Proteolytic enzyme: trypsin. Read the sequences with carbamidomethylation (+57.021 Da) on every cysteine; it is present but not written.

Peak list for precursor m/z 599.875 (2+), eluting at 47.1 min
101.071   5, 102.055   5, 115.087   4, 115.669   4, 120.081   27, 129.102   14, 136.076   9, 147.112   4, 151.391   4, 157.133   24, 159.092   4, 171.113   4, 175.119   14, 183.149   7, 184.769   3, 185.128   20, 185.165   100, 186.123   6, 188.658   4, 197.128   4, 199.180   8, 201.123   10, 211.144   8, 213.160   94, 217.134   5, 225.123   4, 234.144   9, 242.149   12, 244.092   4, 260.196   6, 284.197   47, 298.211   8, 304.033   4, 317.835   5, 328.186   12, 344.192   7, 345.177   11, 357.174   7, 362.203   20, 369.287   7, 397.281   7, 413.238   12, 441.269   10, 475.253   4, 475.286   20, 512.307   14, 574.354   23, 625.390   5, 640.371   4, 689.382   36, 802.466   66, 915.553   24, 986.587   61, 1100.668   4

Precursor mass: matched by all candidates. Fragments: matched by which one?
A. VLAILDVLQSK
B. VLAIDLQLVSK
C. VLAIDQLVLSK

A, peptide VLAILDVLQSK. Per candidate, the matched b and y ions number 13 for A, 11 for B and 10 for C.

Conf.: very strong, 99%
Identified fragments: 101.071 [imm(Q)], 129.102 [y1-H2O], 147.112 [y1], 157.133 [internal LA-CO], 185.128 [internal LA], 185.165 [a2], 213.160 [b2], 234.144 [y2], 242.149 [internal LQ], 284.197 [b3], 298.211 [internal LAI], 328.186 [internal LDV], 344.192 [y3-H2O], 345.177 [y3-NH3], 362.203 [y3], 369.287 [a4], 397.281 [b4], 413.238 [internal AILD], 441.269 [internal ILDV], 475.286 [y4], 574.354 [y5], 625.390 [b6], 689.382 [y6], 802.466 [y7], 915.553 [y8], 986.587 [y9]